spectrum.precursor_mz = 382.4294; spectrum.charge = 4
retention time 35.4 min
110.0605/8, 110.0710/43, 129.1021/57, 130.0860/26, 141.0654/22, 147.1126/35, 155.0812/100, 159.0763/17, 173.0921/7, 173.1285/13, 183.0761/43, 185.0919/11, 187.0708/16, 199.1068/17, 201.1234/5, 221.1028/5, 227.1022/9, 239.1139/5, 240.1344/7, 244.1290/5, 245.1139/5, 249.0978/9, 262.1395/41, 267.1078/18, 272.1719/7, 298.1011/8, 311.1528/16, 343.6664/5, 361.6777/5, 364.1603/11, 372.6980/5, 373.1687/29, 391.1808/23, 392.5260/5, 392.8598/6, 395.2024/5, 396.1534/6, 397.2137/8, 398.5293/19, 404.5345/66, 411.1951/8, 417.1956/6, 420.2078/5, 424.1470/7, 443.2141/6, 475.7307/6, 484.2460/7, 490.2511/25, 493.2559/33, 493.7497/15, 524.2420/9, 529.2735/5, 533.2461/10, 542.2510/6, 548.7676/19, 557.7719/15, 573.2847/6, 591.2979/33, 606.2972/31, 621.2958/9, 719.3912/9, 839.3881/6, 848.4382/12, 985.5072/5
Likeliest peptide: EADPEHEKTVEDK
Match probability: 0.99
Competing matches: nothing close
Modified residues: none
Elemental formula: C63H99N17O27
Calculated monoisotopic mass: 1525.6896 Da
Bond coverage: 10 of 12
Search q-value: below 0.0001
Protein match: Calpastatin (Cast, P51125)
Residues: 523-535
Species: Mus musculus
Observed mass: 1525.688 Da
Residues the ladder does not order: E1-D3
Fragment annotation: 110.0710 [immonium H], 129.1021 [y1-H2O], 130.0860 [y1-NH3], 147.1126 [y1], 159.0763 [internal-AD-CO], 173.0921 [a2], 173.1285 [internal-TV-CO], 183.0761 [b2-H2O], 187.0708 [internal-AD], 199.1068 [internal-PE-CO], 201.1234 [internal-TV], 227.1022 [internal-PE], 239.1139 [internal-EH-CO], 244.1290 [y2-H2O], 245.1139 [y2-NH3], 249.0978 [internal-EH-H2O], 262.1395 [y2], 267.1078 [internal-EH], 298.1011 [b3-H2O], 364.1603 [internal-PEH], 373.1687 [y3-H2O], 391.1808 [y3], 395.2024 [internal-HEK], 396.1534 [internal-EHE], 404.5345 [y10^3], 484.2460 [y8-H2O^2], 490.2511 [y4], 493.2559 [y8^2], 524.2420 [internal-EHEK], 548.7676 [y9-H2O^2], 557.7719 [y9^2], 573.2847 [y5-H2O], 591.2979 [y5], 606.2972 [y10^2], 621.2958 [internal-PEHEK], 719.3912 [y6], 848.4382 [y7]

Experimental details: This one is from Mus musculus. The protease used was trypsin. For these measurements the instrument was Orbitrap Exploris 480 and fragmentation was done by HCD.